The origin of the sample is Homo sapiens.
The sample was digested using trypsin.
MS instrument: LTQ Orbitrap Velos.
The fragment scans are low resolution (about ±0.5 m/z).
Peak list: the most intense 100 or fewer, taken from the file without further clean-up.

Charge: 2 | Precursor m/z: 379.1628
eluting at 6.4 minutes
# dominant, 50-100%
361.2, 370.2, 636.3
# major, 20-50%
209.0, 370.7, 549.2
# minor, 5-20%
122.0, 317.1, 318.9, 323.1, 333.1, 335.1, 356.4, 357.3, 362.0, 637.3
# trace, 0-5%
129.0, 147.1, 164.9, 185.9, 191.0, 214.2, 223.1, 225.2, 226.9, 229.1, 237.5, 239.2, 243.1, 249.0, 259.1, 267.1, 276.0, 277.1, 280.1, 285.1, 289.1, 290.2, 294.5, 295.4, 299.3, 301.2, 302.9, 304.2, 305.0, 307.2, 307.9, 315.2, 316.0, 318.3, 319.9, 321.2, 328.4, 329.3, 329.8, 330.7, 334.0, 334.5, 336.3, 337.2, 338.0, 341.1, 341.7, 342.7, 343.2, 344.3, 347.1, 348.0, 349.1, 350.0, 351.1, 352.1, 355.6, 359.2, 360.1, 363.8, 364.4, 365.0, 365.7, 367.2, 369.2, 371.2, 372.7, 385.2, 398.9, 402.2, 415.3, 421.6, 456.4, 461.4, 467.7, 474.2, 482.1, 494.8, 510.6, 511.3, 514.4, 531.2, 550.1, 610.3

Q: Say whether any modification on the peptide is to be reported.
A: No, nothing to report.

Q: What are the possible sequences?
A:
#1 KGDTFSC (confidence 0.85)

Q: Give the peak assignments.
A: 122.0 y1 | 191.0 y2-H2O | 209.0 y2 | 301.2 b3 | 318.9 b6^2 | 370.2 precursor-H2O^2 | 402.2 b4 | 549.2 b5 | 550.1 b5 M+1 | 636.3 b6 | 637.3 b6 M+1

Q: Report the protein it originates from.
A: Immunoglobulin heavy constant alpha 1 (IGHA1, P01876), residues 307 to 313.

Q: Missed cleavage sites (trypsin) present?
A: The peptide has 1, after K1.

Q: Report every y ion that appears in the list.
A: y1 and y2.